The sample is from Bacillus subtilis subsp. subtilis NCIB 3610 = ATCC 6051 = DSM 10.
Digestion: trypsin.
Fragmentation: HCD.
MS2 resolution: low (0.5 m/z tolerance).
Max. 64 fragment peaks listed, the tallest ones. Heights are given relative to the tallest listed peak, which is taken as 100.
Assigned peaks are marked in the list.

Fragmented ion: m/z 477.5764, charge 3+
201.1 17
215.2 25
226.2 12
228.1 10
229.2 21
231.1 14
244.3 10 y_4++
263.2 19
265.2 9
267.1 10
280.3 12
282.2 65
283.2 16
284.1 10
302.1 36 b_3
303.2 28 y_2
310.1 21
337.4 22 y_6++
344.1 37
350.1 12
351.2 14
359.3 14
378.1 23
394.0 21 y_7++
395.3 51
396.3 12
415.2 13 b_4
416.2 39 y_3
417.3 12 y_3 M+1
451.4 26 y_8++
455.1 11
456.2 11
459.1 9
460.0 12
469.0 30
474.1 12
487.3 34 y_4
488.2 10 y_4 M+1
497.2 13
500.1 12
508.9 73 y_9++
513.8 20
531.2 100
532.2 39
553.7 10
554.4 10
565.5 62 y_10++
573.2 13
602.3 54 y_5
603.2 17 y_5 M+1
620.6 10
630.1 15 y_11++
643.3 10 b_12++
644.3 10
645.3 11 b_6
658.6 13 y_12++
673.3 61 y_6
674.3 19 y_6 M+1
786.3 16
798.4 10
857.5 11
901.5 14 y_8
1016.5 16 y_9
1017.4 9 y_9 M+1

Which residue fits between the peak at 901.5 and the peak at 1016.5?
The observed gap, 115.0, agrees with the residue mass of aspartate (D), 115.0.

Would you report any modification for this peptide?
The answer is no.

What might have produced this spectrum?
DGEIDDLADAIRK
Conf.: near certain